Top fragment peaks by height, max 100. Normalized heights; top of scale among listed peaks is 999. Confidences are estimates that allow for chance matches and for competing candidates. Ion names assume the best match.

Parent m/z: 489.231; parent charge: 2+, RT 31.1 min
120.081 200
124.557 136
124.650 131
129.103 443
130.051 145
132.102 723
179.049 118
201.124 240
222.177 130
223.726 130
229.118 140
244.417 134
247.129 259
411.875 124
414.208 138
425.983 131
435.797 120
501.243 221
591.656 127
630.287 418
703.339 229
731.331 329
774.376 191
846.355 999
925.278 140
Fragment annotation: 132.102 [y1 +L]; 247.129 [y2 +D]; 414.208 [b4]; 501.243 [b5 +S]; 630.287 [b6 +E]; 731.331 [b7 +T]; 846.355 [b8 +D]; 229.118 [y2-H2O]; 774.376 [y7-NH3]; 703.339 [a7]
Matches: {"DARASETDL": "99%"}
Modified residues: none
Molecular formula: C38H64N12O18
Share of listed intensity explained: 60%
Bonds covered: 5 of 8
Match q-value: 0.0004
From protein: Uncharacterized protein LOC113507326 (LOC113507326, A0A7E5X0P2)
Residues: 789-797
Species: Trichoplusia ni
Order not shown by the fragments: D1-A4

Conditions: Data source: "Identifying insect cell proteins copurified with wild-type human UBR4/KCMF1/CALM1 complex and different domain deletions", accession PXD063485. Species sampled: Trichoplusia ni. Sample details: strain: High Five cells; material: purified recombinant human UBR4/KCMF1/CALM1 complex with copurified insect proteins; extract: HisTrap affinity and size-exclusion purification. Enzyme used for proteolysis: Asp-N. Fragmentation: HCD; instrument: Orbitrap Exploris 480.